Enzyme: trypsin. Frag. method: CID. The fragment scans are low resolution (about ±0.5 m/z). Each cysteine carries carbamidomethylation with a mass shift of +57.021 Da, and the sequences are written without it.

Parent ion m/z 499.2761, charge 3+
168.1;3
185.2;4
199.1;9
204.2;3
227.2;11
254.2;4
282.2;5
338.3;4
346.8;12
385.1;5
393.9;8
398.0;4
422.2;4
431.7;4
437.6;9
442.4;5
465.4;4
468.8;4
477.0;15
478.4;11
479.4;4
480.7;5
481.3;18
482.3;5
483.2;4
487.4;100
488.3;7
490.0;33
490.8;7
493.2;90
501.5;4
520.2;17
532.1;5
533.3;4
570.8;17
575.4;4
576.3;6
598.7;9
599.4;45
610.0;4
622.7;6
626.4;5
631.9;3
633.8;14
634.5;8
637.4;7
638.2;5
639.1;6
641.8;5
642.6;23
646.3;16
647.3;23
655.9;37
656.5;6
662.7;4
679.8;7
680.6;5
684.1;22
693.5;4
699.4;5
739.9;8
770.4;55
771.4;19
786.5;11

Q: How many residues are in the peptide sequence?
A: 13 residues long.

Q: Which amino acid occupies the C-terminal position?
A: Arginine (R)

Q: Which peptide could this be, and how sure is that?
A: QGIGTSR[+10.0083]PIVYER[+10.0083], 99%

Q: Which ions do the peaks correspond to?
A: 185.2 [y1]; 282.2 [b3-NH3]; 346.8 [b7-H2O++]; 437.6 [y11+++]; 477.0 [y7++ or y3]; 493.2 [precursor-H2O+++]; 520.2 [y8++]; 570.8 [y9++]; 576.3 [y4]; 599.4 [y10++]; 655.9 [y11++]; 786.5 [y6]

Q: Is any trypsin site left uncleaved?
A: No site was missed.

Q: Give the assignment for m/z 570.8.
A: It is y9++ at m/z 570.8: the last 9 residues (TSRPIVYER), charge 2+.